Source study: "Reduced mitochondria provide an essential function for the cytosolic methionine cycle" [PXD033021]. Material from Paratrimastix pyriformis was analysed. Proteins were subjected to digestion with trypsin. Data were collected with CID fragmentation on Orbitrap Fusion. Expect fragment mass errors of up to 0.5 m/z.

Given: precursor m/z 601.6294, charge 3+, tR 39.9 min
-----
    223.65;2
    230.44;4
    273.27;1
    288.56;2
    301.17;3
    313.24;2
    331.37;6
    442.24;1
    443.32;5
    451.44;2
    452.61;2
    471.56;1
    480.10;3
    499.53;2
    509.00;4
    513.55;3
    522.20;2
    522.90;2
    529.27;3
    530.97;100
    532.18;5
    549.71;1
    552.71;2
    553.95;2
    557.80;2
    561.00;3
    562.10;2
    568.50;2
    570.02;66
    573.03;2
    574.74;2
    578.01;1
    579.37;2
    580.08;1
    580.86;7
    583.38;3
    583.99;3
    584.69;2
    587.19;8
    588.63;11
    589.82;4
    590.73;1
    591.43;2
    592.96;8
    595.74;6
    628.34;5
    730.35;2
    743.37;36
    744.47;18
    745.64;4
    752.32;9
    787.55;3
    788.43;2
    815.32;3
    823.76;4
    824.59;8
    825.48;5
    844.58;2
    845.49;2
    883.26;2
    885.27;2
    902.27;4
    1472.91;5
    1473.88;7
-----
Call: [TMT6plex]-APTEDTGPTEEDRR
ID confidence: 99%
PTMs: a TMT 6/10/11-plex tag on the N-terminus
Elemental formula: C70[13C]4H120N21[15N]O30
Calculated monoisotopic mass: 1801.8645 Da
Explained intensity: 49%
Cleavages seen: 7 of 13
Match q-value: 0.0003
From protein: Pre-rRNA-processing protein TSR1 (PAPYR_7241, A0ABQ8UDH2)
Neutral mass: 1801.866 Da
Residues the ladder does not order: P2-E4, P8-E11
Peak labels: y3 2+ 223.65, b1 301.17, y2 331.37, y8 2+ 480.10, y9 2+ 530.97, y10-H2O 2+ 579.37, y10 2+ 588.63, precursor-H2O 3+ 595.74, b4 628.34, b5 743.37, b5 13C 744.47, y13 2+ 752.32, b6 844.58, y7 902.27